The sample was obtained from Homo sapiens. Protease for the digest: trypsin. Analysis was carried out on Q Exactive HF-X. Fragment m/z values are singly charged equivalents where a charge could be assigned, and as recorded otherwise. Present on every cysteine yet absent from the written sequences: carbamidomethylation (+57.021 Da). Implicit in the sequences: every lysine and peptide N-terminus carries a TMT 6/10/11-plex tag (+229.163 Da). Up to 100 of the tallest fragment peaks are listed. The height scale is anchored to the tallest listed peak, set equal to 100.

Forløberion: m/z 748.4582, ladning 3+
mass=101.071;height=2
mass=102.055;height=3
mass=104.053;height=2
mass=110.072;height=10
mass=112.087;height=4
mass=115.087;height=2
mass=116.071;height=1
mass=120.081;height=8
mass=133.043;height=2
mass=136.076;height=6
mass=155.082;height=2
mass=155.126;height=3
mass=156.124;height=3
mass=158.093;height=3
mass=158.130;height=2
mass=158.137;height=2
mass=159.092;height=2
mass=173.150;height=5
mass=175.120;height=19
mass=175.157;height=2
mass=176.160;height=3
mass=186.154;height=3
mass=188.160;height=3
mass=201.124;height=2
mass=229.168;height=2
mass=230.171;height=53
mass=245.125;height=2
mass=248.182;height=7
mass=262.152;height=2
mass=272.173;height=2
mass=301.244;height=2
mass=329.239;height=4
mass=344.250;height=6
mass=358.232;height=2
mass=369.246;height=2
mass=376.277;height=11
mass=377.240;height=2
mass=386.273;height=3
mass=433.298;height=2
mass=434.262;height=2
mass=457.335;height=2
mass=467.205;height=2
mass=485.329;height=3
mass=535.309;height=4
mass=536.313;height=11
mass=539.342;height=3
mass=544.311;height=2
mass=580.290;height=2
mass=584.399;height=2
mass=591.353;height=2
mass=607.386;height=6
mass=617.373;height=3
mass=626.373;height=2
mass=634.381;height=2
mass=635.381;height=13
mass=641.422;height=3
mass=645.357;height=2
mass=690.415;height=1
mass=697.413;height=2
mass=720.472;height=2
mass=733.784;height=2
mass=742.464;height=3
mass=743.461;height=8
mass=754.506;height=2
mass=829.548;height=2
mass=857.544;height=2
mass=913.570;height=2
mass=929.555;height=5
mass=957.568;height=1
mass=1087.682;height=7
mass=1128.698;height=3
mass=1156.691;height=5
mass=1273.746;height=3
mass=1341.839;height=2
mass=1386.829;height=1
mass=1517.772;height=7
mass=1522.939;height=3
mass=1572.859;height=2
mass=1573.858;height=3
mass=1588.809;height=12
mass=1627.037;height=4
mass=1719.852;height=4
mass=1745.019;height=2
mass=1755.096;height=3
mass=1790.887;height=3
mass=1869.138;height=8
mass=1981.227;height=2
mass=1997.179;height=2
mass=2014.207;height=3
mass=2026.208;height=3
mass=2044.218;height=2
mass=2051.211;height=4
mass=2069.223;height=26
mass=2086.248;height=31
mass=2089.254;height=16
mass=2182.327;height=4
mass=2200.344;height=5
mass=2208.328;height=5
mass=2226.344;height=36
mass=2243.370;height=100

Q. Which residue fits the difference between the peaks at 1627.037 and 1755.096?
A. Here the gap is 128.059, a match for glutamine (Q) with its residue mass of 128.059.

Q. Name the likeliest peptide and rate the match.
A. {"RLGLSTLGELKQNLSR": "high, 99%"}

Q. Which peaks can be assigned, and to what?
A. 175.120 y_1 | 262.152 y_2 | 1087.682 y_7 | 1273.746 y_9 | 1386.829 y_10 | 1745.019 y_14 | 929.555 y_15^2 | 386.273 b_1 | 857.544 b_6 | 1156.691 b_9 | 1627.037 b_11 | 1755.096 b_12 | 1869.138 b_13 | 158.093 y_1-17 | 245.125 y_2-17 | 957.568 y_6-17 | 829.548 a_6 | 1128.698 a_9 | 742.464 p-18^3 | 2243.370 p | 101.071 imm Q | 102.055 imm E | 112.087 imm R-17 | 230.171 cleaved tag

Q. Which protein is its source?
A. Tumor protein D54 (TPD52L2, O43399), residues 80 to 95.

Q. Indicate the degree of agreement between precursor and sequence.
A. theoretical_mz=748.4582; error=0.0 ppm.